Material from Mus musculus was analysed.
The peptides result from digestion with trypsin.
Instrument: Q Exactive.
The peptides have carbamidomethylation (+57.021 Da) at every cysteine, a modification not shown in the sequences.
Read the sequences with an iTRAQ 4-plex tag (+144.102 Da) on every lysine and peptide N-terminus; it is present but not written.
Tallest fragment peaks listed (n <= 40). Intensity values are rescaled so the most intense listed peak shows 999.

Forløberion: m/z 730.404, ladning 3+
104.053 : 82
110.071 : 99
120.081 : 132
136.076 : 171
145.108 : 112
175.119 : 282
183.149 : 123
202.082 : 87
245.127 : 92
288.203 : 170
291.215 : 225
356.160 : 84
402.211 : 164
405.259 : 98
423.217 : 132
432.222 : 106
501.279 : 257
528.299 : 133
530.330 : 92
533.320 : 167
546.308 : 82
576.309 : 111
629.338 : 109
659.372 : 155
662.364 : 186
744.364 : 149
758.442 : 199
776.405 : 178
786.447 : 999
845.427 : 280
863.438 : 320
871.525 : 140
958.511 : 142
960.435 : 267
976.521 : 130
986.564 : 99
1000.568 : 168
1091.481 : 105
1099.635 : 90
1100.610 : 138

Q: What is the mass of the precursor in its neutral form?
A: Result 2188.190 Da; calc: (m/z − 1.00728) × 3.

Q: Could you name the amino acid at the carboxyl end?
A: R, arginine.

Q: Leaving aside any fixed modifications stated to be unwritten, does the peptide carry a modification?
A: Negative.

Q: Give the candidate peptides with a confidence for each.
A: LFQENSLLNSLPLNSLSR
ID confidence: very high

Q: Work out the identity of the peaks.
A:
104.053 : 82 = unassigned
110.071 : 99 = unassigned
120.081 : 132 = immonium F
136.076 : 171 = unassigned
145.108 : 112 = tag ion
175.119 : 282 = y1+
183.149 : 123 = unassigned
202.082 : 87 = internal-NS
245.127 : 92 = y2-NH3+
288.203 : 170 = unassigned
291.215 : 225 = unassigned
356.160 : 84 = unassigned
402.211 : 164 = unassigned
405.259 : 98 = b2+
423.217 : 132 = unassigned
432.222 : 106 = unassigned
501.279 : 257 = unassigned
528.299 : 133 = unassigned
530.330 : 92 = unassigned
533.320 : 167 = b3+
546.308 : 82 = unassigned
576.309 : 111 = y5+
629.338 : 109 = unassigned
659.372 : 155 = unassigned
662.364 : 186 = b4+
744.364 : 149 = unassigned
758.442 : 199 = unassigned
776.405 : 178 = b5+
786.447 : 999 = y7+
845.427 : 280 = b6-H2O+
863.438 : 320 = b6+
871.525 : 140 = unassigned
958.511 : 142 = b7-H2O+
960.435 : 267 = unassigned
976.521 : 130 = b7+
986.564 : 99 = y9+
1000.568 : 168 = unassigned
1091.481 : 105 = unassigned
1099.635 : 90 = unassigned
1100.610 : 138 = y10+